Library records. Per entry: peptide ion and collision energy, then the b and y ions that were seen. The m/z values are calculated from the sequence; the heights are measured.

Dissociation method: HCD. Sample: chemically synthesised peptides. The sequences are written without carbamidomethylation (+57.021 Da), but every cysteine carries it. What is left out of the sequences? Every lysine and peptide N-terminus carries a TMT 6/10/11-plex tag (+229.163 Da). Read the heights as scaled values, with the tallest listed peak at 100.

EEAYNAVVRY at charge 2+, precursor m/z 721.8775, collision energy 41
182.081   2 <y1>
338.182   10 <y2>
359.213   22 <b1>
437.251   7 <y3>
488.255   38 <b2>
536.319   3 <y4>
559.292   71 <b3>
607.356   5 <y5>
631.341   4 <b9^2>
721.399   14 <y6>
722.356   69 <b4>
836.399   100 <b5>
884.462   7 <y7>
907.436   88 <b6>
955.500   24 <y8>
1006.504   21 <b7>
1084.542   21 <y9>

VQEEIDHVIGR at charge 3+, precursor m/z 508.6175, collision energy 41
175.119   42 <y1>
232.140   28 <y2>
291.180   29 <y5^2>
329.239   57 <b1>
345.224   94 <y3>
348.693   6 <y6^2>
405.235   2 <y7^2>
444.293   100 <y4>
457.297   68 <b2>
540.780   9 <b7^2>
581.352   77 <y5>
586.340   98 <b3>
696.379   36 <y6>
715.382   92 <b4>
809.463   8 <y7>
828.466   13 <b5>
938.505   5 <y8>
943.493   65 <b6>
1067.548   3 <y9>
1195.607   2 <y10>

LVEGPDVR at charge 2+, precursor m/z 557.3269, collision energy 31
175.119   7 <y1>
274.187   100 <y2>
343.254   8 <b1>
442.323   7 <b2>
543.289   7 <y5>
571.365   12 <b3>
628.387   4 <b4>
672.331   2 <y6>
771.400   4 <y7>
840.466   61 <b6>
939.535   2 <b7>

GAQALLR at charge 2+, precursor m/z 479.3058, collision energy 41
175.119   100 <y1>
287.192   6 <b1>
288.203   10 <y2>
358.229   11 <b2>
401.287   5 <y3>
472.324   5 <y4>
486.287   46 <b3>
557.324   89 <b4>
600.383   5 <y5>
670.409   36 <b5>
671.420   15 <y6>

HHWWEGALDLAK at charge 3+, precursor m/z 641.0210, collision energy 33
252.648   9 <b2^2>
280.702   1 <y3^2>
345.687   47 <b3^2>
367.229   29 <b1>
376.276   70 <y1>
438.727   50 <b4^2>
447.313   97 <y2>
503.248   48 <b5^2>
504.288   71 <b2>
531.759   100 <b6^2>
560.397   68 <y3>
567.278   86 <b7^2>
623.820   11 <b8^2>
675.424   90 <y4>
681.333   64 <b9^2>
690.367   40 <b3>
737.875   3 <b10^2>
773.394   2 <b11^2>
777.917   2 <y11^2>
788.508   37 <y5>
859.545   9 <y6>
876.447   11 <b4>
916.567   25 <y7>
1005.489   6 <b5>
1045.609   13 <y8>
1062.511   2 <b6>
1133.548   4 <b7>
1231.688   3 <y9>
1361.659   1 <b9>

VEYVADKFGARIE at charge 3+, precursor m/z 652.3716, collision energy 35
148.060   5 <y1>
261.145   7 <y2>
329.239   18 <b1>
417.246   2 <y3>
458.281   20 <b2>
488.283   2 <y4>
525.319   100 <y7^2>
545.304   7 <y5>
582.832   6 <y8^2>
618.351   8 <y9^2>
621.345   19 <b3>
632.371   23 <b7^2>
667.885   7 <y10^2>
692.373   6 <y6>
705.905   8 <b8^2>
720.413   9 <b4>
734.416   8 <b9^2>
749.417   12 <y11^2>
769.935   10 <b10^2>
791.450   4 <b5>
813.938   14 <y12^2>
906.477   23 <b6>
1049.630   1 <y7>
1235.695   1 <y9>

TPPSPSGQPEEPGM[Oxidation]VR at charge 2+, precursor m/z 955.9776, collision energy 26
175.119   4 <y1>
331.218   54 <b1>
558.261   3 <y10^2>
575.297   15 <y5>
612.355   8 <b4>
704.340   5 <y6>
742.346   2 <y14^2>
790.872   100 <y15^2>
853.462   1 <b7>
930.435   6 <y8>
981.520   7 <b8>
1115.515   1 <y10>
1207.616   4 <b10>
1299.600   5 <y12>
1336.658   12 <b11>
1386.632   1 <y13>
1483.685   2 <y14>
1580.737   17 <y15>